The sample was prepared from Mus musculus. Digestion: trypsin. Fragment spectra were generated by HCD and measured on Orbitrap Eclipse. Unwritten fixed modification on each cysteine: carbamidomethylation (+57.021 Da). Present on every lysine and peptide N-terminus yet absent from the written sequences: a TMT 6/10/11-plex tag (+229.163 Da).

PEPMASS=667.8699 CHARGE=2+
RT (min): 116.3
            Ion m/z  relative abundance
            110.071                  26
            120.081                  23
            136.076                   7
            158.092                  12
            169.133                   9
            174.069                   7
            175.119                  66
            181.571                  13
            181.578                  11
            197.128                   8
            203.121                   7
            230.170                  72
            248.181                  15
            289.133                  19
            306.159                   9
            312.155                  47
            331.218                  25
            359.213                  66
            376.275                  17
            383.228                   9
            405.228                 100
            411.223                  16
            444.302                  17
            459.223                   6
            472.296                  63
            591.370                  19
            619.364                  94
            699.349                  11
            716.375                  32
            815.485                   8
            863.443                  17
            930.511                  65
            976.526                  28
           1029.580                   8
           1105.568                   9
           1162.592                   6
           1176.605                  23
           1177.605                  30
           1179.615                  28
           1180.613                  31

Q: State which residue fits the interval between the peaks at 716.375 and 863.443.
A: Gap: 147.068 | Match: phenylalanine (F) | Residue mass: 147.068

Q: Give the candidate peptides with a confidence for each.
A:
#1 ELFPVDVMR	very high, 99%

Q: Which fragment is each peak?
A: y1 (175.12); y2 (306.16); y3 (405.23); y6 (716.38); y7 (863.44); y8 (976.53); b1 (359.21); b2 (472.30); b3 (619.36); b5 (815.49); b6 (930.51); b7 (1029.58); y1-NH3 (158.09); y2-NH3 (289.13); y6-NH3 (699.35); a1 (331.22); a2 (444.30); a3 (591.37); internal-PV-CO (169.13); internal-PV (197.13); internal-PVD (312.16); internal-PVDV (411.22); internal-FPVD (459.22); imm(F) (120.08); tag ion (230.17)

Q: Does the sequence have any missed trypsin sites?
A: Count: 0.

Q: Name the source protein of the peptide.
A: Isobutyryl-CoA dehydrogenase, mitochondrial (Acad8, Q9D7B6), residues 69 to 77.

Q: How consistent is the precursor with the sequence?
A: Calc. m/z 667.8706, error -1.1 ppm.

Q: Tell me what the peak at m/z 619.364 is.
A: The annotation at m/z 619.364 is b3, which stands for the first 3 residues (ELF), charge 1+.